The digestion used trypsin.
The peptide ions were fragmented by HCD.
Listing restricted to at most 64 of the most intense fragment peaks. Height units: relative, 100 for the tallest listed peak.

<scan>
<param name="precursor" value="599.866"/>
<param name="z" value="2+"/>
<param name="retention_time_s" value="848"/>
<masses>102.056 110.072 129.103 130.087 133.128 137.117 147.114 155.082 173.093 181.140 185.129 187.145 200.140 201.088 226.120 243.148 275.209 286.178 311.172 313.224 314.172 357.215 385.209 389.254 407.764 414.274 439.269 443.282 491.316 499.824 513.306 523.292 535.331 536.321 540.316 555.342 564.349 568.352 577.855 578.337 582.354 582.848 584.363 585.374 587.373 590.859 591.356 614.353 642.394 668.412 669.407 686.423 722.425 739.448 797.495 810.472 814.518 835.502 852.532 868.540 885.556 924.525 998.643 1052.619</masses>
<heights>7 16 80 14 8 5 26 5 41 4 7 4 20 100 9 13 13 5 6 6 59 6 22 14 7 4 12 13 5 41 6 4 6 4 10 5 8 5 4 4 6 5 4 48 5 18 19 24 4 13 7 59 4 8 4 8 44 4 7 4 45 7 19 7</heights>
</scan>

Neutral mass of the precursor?
By the relation M = (m/z − 1.00728) × 2, M is 1197.717 Da.

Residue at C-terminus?
Lysine (K)

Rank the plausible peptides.
AELAKTPVNKK, probability 99%

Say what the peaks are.
- imm(E), 102.056
- y1-H2O, 129.103
- y1-NH3, 130.087
- y1, 147.114
- a2, 173.093
- internal LA, 185.129
- internal AK, 200.140
- b2, 201.088
- internal NK, 243.148
- y2, 275.209
- a3, 286.178
- internal PVN, 311.172
- internal LAK, 313.224
- b3, 314.172
- a4, 357.215
- b4, 385.209
- y3, 389.254
- y7++, 407.764
- internal LAKT, 414.274
- internal PVNK, 439.269
- y8++, 443.282
- y9-NH3++, 491.316
- y9++, 499.824
- b5, 513.306
- y10-H2O++, 555.342
- y10++, 564.349
- y5-NH3, 568.352
- y5, 585.374
- parent-H2O++, 590.859
- parent-NH3++, 591.356
- b6, 614.353
- y6-H2O, 668.412
- y6, 686.423
- y7-NH3, 797.495
- b8, 810.472
- y7, 814.518
- y8, 885.556
- b9, 924.525
- y9, 998.643
- b10, 1052.619

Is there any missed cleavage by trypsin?
Missed cleavage count: 2; located after K5 and K10.